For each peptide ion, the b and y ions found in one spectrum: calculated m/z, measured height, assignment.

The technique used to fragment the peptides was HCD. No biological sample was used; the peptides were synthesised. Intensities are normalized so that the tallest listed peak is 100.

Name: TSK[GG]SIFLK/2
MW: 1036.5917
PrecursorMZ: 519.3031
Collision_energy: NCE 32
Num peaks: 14
147.113 100 y1
189.087 38 b2
260.197 43 y2
407.265 53 y3
425.263 27 y6^2+
468.779 57 y7^2+
518.257 5 b4
520.349 17 y4
607.381 96 y5
631.341 7 b5
778.409 15 b6
849.519 58 y6
891.493 7 b7
936.551 25 y7

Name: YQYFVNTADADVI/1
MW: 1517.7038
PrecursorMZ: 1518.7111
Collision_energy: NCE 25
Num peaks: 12
292.129 58 b2
455.193 68 b3
602.261 42 b4
701.329 100 b5
815.372 44 b6
818.389 35 y8
916.420 56 b7
987.457 41 b8
1102.484 53 b9
1173.521 64 b10
1288.548 86 b11
1387.616 52 b12

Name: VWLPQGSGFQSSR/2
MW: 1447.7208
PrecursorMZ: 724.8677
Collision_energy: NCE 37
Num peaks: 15
175.119 4 y1
262.151 2 y2
286.155 61 b2
349.183 5 y3
399.239 2 b3
477.242 4 y4
525.752 20 y10^2+
582.294 1 y11^2+
624.310 2 y5
681.331 7 y6
768.363 7 y7
825.385 44 y8
953.444 19 y9
1050.496 100 y10
1163.580 14 y11

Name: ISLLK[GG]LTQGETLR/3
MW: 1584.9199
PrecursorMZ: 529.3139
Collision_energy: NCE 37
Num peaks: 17
175.119 31 y1
201.123 52 b2
288.203 10 y2
314.207 10 b3
389.251 28 y3
518.293 14 y4
575.315 97 y5
580.325 17 y9^2+
636.867 7 y10^2+
669.429 9 b5
693.409 2 y11^2+
703.373 60 y6
782.513 2 b6
804.421 100 y7
917.505 93 y8
1159.643 24 y9
1272.727 6 y10

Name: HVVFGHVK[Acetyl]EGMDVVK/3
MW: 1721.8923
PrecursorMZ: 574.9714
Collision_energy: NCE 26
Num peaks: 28
147.113 27 y1
237.135 39 b2
246.181 9 y2
336.203 4 b3
339.180 23 b6^2+
345.250 9 y3
388.714 8 b7^2+
473.767 16 b8^2+
474.247 2 y8^2+
523.781 18 y9^2+
538.288 11 b9^2+
540.293 12 b5
566.799 6 b10^2+
592.311 5 y10^2+
620.821 9 y11^2+
632.319 5 b11^2+
648.339 9 y6
677.352 16 b6
689.832 83 b12^2+
694.356 16 y12^2+
739.366 29 b13^2+
743.890 100 y13^2+
776.420 2 b7
777.381 16 y7
788.901 8 b14^2+
793.424 42 y14^2+
947.487 21 y8
1046.555 11 y9

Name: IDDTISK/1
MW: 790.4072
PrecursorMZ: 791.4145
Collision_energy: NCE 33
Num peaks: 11
147.113 12 y1
229.118 23 b2
234.145 70 y2
344.145 33 b3
347.229 32 y3
445.193 100 b4
448.277 26 y4
558.277 9 b5
563.304 28 y5
645.309 4 b6
678.330 13 y6

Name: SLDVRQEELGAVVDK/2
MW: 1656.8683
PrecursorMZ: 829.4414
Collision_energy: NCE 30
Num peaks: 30
147.113 24 y1
201.123 2 b2
262.140 44 y2
316.150 4 b3
361.208 37 y3
460.277 14 y4
479.235 2 b8^2+
531.314 3 y5
535.777 1 b9^2+
564.288 16 b10^2+
571.320 4 b5
588.335 10 y6
599.807 22 b11^2+
622.336 3 y11^2+
649.341 7 b12^2+
671.870 100 y12^2+
699.378 2 b6
701.419 7 y7
729.383 7 y13^2+
828.421 6 b7
830.462 4 y8
957.464 15 b8
1070.548 14 b9
1087.563 2 y10
1127.569 12 b10
1198.606 42 b11
1243.664 1 y11
1297.675 37 b12
1396.743 23 b13
1511.770 21 b14

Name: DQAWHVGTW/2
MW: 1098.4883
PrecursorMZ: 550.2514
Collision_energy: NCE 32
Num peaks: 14
205.097 52 y1
244.093 100 b2
306.145 18 y2
315.130 24 b3
363.166 3 y3
462.235 7 y4
501.209 4 b4
599.294 45 y5
638.268 16 b5
737.337 12 b6
785.373 31 y6
794.358 11 b7
856.410 62 y7
895.406 9 b8

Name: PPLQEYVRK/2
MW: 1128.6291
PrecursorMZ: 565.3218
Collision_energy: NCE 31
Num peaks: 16
147.113 4 y1
195.113 4 b2
303.214 3 y2
308.197 6 b3
402.282 2 y3
411.727 3 y6^2+
436.255 6 b4
468.269 8 y7^2+
492.269 14 b8^2+
516.795 100 y8^2+
694.388 19 y5
728.361 2 b6
822.447 32 y6
827.430 3 b7
935.531 25 y7
1032.584 44 y8